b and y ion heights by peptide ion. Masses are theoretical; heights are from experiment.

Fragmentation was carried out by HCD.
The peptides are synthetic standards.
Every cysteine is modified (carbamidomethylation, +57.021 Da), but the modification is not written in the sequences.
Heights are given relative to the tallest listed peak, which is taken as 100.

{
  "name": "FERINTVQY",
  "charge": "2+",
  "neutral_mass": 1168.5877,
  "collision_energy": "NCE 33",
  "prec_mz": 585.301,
  "mzs": [182.081, 277.118, 310.140, 330.677, 381.201, 430.735, 433.219, 546.303, 660.346, 761.394, 860.462, 893.484, 988.521],
  "intensities": [46, 3, 25, 5, 16, 2, 11, 5, 23, 100, 85, 3, 27],
  "ion": ["y1+", "b2+", "y2+", "b5++", "b6++", "b7++", "b3+", "b4+", "b5+", "b6+", "b7+", "y7+", "b8+"]
}

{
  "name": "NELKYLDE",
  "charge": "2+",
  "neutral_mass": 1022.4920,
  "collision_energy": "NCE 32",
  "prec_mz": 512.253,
  "mzs": [148.060, 244.093, 263.087, 357.177, 376.171, 381.213, 539.235, 648.335, 667.330, 761.419, 780.414, 876.446, 909.456],
  "intensities": [79, 57, 86, 26, 7, 10, 16, 22, 75, 9, 100, 14, 46],
  "ion": ["y1+", "b2+", "y2+", "b3+", "y3+", "b6++", "y4+", "b5+", "y5+", "b6+", "y6+", "b7+", "y7+"]
}

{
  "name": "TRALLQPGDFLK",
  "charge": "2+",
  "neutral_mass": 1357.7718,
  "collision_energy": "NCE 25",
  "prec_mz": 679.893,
  "mzs": [147.113, 407.265, 676.366, 683.420, 952.521, 1212.674],
  "intensities": [33, 33, 67, 100, 67, 33],
  "ion": ["y1+", "y3+", "y6+", "b6+", "b9+", "b11+"]
}

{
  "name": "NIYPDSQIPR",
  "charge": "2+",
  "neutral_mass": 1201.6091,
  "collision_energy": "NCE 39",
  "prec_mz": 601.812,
  "mzs": [175.119, 228.134, 272.172, 385.256, 391.198, 406.717, 600.346, 715.373, 812.426, 975.489],
  "intensities": [6, 44, 28, 7, 10, 18, 77, 26, 100, 39],
  "ion": ["y1+", "b2+", "y2+", "y3+", "b3+", "y7++", "y5+", "y6+", "y7+", "y8+"]
}

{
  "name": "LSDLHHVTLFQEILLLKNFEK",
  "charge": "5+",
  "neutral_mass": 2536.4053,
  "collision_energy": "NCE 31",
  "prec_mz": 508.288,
  "mzs": [147.113, 201.123, 316.150, 333.184, 389.727, 401.714, 423.224, 446.269, 452.238, 502.811, 508.780, 537.267, 559.353, 582.314, 623.874, 646.343, 665.362, 687.903, 703.352, 710.865, 741.428, 778.446, 802.421, 891.530, 903.468, 1004.614, 1016.552, 1163.621],
  "intensities": [48, 67, 17, 9, 15, 11, 9, 37, 80, 78, 100, 30, 30, 35, 43, 30, 57, 9, 28, 24, 7, 72, 24, 43, 35, 15, 17, 15],
  "ion": ["y1+", "b2+", "b3+", "y5++", "y6++", "b7++", "y3+", "y7++", "b8++", "y8++", "b9++", "y4+", "y9++", "b10++", "y10++", "b11++", "y5+", "y11++", "b6+", "b12++", "y18+++", "y6+", "b7+", "y7+", "b8+", "y8+", "b9+", "b10+"]
}

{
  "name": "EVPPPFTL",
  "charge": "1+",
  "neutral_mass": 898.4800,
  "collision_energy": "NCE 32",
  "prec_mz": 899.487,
  "mzs": [229.118, 233.150, 477.271, 574.324, 671.376],
  "intensities": [1, 2, 8, 53, 100],
  "ion": ["b2+", "y2+", "y4+", "y5+", "y6+"]
}

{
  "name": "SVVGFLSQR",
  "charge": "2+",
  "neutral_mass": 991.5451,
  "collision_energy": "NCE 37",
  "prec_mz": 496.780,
  "mzs": [175.119, 187.108, 286.176, 303.178, 390.210, 503.294, 650.362, 707.383, 806.452],
  "intensities": [14, 52, 2, 4, 23, 26, 22, 100, 72],
  "ion": ["y1+", "b2+", "b3+", "y2+", "y3+", "y4+", "y5+", "y6+", "y7+"]
}

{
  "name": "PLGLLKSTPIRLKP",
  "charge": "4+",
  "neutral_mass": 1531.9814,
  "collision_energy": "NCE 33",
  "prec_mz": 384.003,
  "mzs": [116.071, 211.144, 244.166, 268.166, 313.721, 347.226, 355.234, 362.247, 381.250, 384.920, 392.920, 405.758, 412.771, 422.615, 441.622, 456.287, 473.313, 479.317, 494.334, 513.351, 520.335, 576.877, 626.435, 661.930, 709.461, 723.488, 824.535, 907.561, 911.567, 1039.662],
  "intensities": [100, 23, 3, 73, 3, 2, 2, 33, 36, 2, 2, 3, 4, 2, 11, 7, 1, 10, 5, 5, 14, 4, 12, 6, 11, 41, 6, 2, 18, 2],
  "ion": ["y1+", "b2+", "y2+", "b3+", "y5++", "y9+++", "b7++", "y6++", "b4+", "y10+++", "b11+++", "b8++", "y7++", "y11+++", "y12+++", "y8++", "b13+++", "y13+++", "b5+", "y4+", "y9++", "y10++", "y5+", "y12++", "b7+", "y6+", "y7+", "b9+", "y8+", "y9+"]
}

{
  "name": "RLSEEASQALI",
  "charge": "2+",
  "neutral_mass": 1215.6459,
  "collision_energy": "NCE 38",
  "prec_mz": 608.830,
  "mzs": [132.102, 245.186, 270.192, 308.158, 343.677, 357.224, 387.193, 451.222, 486.267, 486.741, 615.310, 686.347, 773.379, 901.437, 972.474, 1085.559],
  "intensities": [16, 27, 5, 8, 19, 5, 16, 3, 26, 15, 97, 82, 45, 95, 100, 10],
  "ion": ["y1+", "y2+", "b2+", "b5++", "b6++", "b3+", "b7++", "b8++", "b4+", "b9++", "b5+", "b6+", "b7+", "b8+", "b9+", "b10+"]
}